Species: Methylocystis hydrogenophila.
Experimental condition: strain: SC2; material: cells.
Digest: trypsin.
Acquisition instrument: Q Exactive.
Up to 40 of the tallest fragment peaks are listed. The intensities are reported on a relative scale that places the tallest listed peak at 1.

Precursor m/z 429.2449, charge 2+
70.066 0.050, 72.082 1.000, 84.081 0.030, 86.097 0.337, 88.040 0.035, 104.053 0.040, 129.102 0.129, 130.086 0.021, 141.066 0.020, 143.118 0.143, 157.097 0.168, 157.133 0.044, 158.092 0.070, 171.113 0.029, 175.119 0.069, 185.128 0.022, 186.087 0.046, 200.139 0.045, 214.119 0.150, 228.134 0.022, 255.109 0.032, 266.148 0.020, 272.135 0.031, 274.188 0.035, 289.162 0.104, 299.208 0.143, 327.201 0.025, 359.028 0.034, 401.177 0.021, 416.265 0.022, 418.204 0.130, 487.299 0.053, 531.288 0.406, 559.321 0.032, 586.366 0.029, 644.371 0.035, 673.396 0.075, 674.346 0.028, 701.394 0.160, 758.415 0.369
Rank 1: VGGIIENR, 99%
PTMs: none
Theoretical neutral mass: 856.4767 Da
Precursor error: -1.7 ppm
Bond coverage: 7 of 7
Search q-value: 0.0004
Neutral mass: 856.475 Da
Peak assignments: 72.082 -> imm(V), 86.097 -> imm(L/I), 129.102 -> a2, 143.118 -> internal GI-CO, 157.097 -> b2, 158.092 -> y1-NH3, 171.113 -> internal GI, 175.119 -> y1, 214.119 -> b3, 228.134 -> internal GGI, 266.148 -> y4^2+, 272.135 -> y2-NH3, 289.162 -> y2, 299.208 -> a4, 327.201 -> b4, 401.177 -> y3-NH3, 418.204 -> y3, 531.288 -> y4, 644.371 -> y5, 701.394 -> y6, 758.415 -> y7